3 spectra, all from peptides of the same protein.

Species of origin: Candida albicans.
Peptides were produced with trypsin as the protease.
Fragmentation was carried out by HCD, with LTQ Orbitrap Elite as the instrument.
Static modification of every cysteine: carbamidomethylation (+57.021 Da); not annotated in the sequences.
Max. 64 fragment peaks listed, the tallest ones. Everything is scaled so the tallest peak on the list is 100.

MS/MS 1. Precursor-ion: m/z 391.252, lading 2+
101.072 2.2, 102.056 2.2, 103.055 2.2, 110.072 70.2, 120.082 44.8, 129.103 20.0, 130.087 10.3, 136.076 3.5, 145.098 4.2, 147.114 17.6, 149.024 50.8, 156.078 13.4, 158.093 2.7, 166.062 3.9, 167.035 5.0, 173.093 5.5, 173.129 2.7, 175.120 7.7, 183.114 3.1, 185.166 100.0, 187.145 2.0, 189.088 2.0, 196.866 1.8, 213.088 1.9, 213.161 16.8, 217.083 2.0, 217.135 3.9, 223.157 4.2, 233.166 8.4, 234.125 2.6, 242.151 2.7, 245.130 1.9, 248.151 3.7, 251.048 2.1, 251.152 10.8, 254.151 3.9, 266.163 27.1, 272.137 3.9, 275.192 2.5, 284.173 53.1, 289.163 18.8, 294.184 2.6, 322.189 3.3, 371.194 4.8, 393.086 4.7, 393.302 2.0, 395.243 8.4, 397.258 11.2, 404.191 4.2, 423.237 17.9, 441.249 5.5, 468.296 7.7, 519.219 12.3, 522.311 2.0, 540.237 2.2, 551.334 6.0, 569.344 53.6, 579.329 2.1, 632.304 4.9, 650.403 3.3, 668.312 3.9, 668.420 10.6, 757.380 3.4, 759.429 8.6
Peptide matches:
  LVTAIHK 99%
Annotation:
- 147.114: y1
- 284.173: y2
- 397.258: y3
- 468.296: y4
- 569.344: y5
- 668.420: y6
- 213.161: b2
- 129.103: y1-H2O
- 130.087: y1-NH3
- 266.163: y2-H2O
- 551.334: y5-H2O
- 650.403: y6-H2O
- 185.166: a2
- 145.098: internal TA-CO
- 173.093: internal TA
- 223.157: internal IH-CO
- 251.152: internal IH
- 322.189: internal AIH
- 423.237: internal TAIH
- 110.072: imm(H)

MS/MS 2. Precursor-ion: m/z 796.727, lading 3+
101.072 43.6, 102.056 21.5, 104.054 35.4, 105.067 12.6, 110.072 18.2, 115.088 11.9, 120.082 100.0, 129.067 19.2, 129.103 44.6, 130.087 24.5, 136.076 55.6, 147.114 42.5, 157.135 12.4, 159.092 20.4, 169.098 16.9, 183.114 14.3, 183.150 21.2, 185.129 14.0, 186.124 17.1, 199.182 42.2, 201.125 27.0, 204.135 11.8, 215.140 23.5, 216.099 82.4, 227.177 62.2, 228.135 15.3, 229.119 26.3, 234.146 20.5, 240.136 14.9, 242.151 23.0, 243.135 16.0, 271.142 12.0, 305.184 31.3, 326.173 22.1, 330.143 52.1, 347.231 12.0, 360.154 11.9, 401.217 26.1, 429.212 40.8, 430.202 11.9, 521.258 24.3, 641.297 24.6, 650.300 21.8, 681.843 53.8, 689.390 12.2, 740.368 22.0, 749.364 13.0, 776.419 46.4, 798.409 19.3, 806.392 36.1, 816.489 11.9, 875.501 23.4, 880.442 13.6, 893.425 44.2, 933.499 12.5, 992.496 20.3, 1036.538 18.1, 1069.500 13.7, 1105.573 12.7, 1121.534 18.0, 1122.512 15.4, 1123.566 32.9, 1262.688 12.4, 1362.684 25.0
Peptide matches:
  SQNVPIDWEVVEVSGVESETGK 99%
Annotation:
- 147.114: y1
- 204.135: y2
- 305.184: y3
- 521.258: y5
- 650.300: y6
- 806.392: y8
- 893.425: y9
- 992.496: y10
- 1121.534: y11
- 216.099: b2
- 330.143: b3
- 429.212: b4
- 1069.500: b9
- 129.103: y1-H2O
- 130.087: y1-NH3
- 186.124: y2-H2O
- 401.217: a4
- 326.173: internal PID
- 641.297: internal PIDWE
- 740.368: internal PIDWEV
- 101.072: imm(Q)
- 102.056: imm(E)
- 159.092: imm(W)
Likely co-fragmented peptide: VGNPFDEDTFMGAQVSDVQLSK (3+, m/z 795.38): y2 234.146, b3 271.142, y3 347.231, y6 689.390, y7 776.419

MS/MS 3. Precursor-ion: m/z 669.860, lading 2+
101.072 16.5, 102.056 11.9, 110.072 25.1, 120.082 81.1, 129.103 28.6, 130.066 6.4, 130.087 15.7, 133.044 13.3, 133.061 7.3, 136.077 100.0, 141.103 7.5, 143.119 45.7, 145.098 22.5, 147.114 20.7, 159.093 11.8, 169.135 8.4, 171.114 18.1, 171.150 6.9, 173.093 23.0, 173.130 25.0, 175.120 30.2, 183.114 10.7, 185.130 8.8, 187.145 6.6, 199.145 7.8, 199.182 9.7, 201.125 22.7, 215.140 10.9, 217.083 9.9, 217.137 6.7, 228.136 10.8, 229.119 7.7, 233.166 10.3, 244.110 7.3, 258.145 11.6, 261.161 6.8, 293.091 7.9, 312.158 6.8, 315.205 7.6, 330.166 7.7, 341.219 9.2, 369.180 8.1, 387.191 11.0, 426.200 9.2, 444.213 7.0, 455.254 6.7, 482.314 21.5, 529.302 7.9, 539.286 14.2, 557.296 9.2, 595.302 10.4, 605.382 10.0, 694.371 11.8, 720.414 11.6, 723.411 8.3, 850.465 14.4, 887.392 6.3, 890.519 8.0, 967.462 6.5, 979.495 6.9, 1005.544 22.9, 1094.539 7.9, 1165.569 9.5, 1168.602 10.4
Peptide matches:
  GIYDGIDFALVR 99%
Annotation:
- 175.120: y1
- 605.382: y5
- 720.414: y6
- 890.519: y8
- 1005.544: y9
- 1168.602: y10
- 171.114: b2
- 143.119: a2
- 120.082: imm(F)
- 136.077: imm(Y)

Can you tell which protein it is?
Isocitrate dehydrogenase [NAD] subunit 1, mitochondrial (IDH1, A0A1D8PEM5).

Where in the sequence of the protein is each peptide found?
SQNVPIDWEVVEVSGVESETGK (57-78), GIYDGIDFALVR (136-147), LVTAIHK (195-201).

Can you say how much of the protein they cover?
Residues covered: 41; residues in the protein: 364; coverage: 11%.